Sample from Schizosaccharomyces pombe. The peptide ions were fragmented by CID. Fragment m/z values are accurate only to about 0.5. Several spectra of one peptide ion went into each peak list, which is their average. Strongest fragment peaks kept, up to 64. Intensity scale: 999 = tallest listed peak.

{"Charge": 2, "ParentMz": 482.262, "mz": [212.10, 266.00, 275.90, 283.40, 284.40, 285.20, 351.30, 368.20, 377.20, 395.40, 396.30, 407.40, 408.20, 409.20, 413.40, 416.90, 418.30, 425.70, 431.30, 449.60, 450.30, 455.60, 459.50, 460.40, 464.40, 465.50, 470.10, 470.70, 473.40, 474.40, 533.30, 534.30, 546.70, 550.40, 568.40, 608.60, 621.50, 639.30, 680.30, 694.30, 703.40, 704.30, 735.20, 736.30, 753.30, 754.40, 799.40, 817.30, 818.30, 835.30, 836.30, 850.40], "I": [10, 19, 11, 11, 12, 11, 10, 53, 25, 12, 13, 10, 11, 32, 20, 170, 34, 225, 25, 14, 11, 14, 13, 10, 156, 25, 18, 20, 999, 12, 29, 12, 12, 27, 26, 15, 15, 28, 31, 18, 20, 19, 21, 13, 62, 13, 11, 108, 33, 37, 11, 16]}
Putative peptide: LPNAHFHK [99%]
Modifications: none
Intensity explained: 66%
Protein's organism: Schizosaccharomyces pombe
Order taken from the database: none
What each peak is: 368.20 -> a4, 377.20 -> y6²⁺, 409.20 -> b7²⁺, 425.70 -> y7²⁺, 431.30 -> y3, 473.40 -> p-H2O²⁺, 533.30 -> b5, 534.30 -> b5 iso1, 568.40 -> y4, 639.30 -> y5, 680.30 -> b6, 753.30 -> y6, 754.40 -> y6 iso1, 817.30 -> b7, 818.30 -> b7 iso1